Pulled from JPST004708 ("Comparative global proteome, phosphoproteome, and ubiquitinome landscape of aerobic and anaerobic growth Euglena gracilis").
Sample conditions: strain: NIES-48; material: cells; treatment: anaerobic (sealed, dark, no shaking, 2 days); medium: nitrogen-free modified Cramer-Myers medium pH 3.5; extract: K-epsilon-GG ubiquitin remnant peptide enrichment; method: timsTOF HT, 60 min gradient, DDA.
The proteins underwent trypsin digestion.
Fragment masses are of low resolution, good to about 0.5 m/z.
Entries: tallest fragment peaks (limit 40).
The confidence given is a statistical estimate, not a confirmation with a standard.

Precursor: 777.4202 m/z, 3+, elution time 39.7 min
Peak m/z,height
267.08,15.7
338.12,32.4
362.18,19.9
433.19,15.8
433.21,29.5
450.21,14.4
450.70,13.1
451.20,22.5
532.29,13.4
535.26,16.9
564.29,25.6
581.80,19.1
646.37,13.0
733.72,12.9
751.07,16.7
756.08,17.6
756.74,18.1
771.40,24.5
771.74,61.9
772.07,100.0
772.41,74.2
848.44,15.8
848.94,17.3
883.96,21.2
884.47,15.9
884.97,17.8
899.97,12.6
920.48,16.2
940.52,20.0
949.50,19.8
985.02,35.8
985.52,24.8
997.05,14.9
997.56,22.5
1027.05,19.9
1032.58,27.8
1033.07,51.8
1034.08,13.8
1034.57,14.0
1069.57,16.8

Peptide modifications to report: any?
Yes: a diglycine remnant of ubiquitin on K12 and oxidation on M14.

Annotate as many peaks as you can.
ion	m/z
y3	362.18
y4	433.21
y5	532.29
y8	920.48
y9(2+)	581.80
y14(2+)	848.94
y15(2+)	883.96
y17(2+)	997.56
y18(2+)	1033.07
b2	267.08
b3	338.12
b4	451.20
b5	564.29
b8(2+)	450.21
b10	1069.57
b10(2+)	535.26
b15(2+)	899.97
b16(2+)	949.50
b17(2+)	985.02
y16(2+) or b16-H2O(2+)	940.52
b18-NH3(2+) or b18-H2O(2+)	1027.05
parent-H2O(3+)	771.74

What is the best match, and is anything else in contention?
{"EHALLAYTLGVK(gg)QM(ox)IVATNK": "99%"}

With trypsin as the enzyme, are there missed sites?
No missed sites.

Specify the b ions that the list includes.
b2, b3, b4, b5, b8, b10, b15, b16 and b17.

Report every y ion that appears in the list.
y3, y4, y5, y8, y9, y14, y15, y17 and y18.